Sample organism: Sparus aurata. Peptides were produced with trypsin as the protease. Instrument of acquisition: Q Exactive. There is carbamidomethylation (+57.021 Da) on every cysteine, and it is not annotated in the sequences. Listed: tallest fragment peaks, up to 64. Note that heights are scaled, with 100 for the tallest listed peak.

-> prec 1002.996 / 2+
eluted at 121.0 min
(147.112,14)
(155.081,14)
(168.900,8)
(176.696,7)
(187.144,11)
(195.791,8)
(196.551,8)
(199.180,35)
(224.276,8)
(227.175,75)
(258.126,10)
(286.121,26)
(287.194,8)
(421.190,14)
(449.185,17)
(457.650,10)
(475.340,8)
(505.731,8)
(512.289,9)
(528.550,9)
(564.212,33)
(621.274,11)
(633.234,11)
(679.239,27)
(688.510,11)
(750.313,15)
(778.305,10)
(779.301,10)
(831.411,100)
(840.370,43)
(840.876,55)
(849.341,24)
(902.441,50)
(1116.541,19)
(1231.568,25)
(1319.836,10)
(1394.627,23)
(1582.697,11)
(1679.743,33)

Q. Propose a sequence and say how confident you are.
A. ILVPGMYDDVAPLTDEEK
Certainty: confident

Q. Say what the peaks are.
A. 147.112 (y1) | 621.274 (y5) | 831.411 (y7) | 902.441 (y8) | 1116.541 (y10) | 1231.568 (y11) | 1394.627 (y12) | 1582.697 (y14) | 1679.743 (y15) | 840.370 (y15^2+) | 227.175 (b2) | 199.180 (a2) | 155.081 (internal-PG) | 286.121 (internal-PGM) | 449.185 (internal-PGMY) | 564.212 (internal-PGMYD) | 679.239 (internal-PGMYDD) | 840.876 (y15^2+ iso1)

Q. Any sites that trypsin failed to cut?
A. No missed sites.